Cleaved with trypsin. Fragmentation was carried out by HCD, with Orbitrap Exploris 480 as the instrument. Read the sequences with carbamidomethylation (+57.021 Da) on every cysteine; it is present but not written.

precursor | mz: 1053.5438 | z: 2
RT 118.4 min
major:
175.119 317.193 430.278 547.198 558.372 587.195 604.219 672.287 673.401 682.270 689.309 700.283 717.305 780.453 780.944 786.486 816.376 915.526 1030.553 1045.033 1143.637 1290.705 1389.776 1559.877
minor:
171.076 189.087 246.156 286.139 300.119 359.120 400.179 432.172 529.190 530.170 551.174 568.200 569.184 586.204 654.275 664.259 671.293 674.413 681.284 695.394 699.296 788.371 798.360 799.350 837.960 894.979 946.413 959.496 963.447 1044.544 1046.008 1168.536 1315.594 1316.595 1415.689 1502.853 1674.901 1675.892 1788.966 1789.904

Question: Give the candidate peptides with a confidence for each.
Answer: STENDGIVFLDEIDKIAAR (0.99)

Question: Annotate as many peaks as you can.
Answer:
y(1) 175.119
y(2) 246.156
y(3) 317.193
y(4) 430.278
y(5) 558.372
y(6) 673.401
y(7) 786.486
y(8) 915.526
y(9) 1030.553
y(10) 1143.637
y(11) 1290.705
y(12) 1389.776
y(12)++ 695.394
y(13) 1502.853
y(14) 1559.877
y(15) 1674.901
y(15)++ 837.960
y(16) 1788.966
y(16)++ 894.979
y(17)++ 959.496
b(2) 189.087
b(4) 432.172
b(5) 547.198
b(6) 604.219
b(7) 717.305
b(8) 816.376
b(9) 963.447
b(16) 1789.904
b(2)-H2O 171.076
b(3)-H2O 300.119
b(5)-H2O 529.190
b(5)-NH3 530.170
b(6)-H2O 586.204
b(6)-NH3 587.195
b(7)-H2O 699.296
b(7)-NH3 700.283
b(8)-H2O 798.360
b(8)-NH3 799.350
b(9)-NH3 946.413
a(7) 689.309
prec-H2O++ 1044.544
prec-NH3++ 1045.033
internal DGI 286.139
internal END 359.120
y(15) iso1 1675.892

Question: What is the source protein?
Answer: ATP-dependent protease ATPase subunit HslU (hslU, Q1MNB3, Rhizobium johnstonii), residues 238 to 256 (shared; other genes: 1).

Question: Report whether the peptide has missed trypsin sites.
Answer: n = 1; after K15.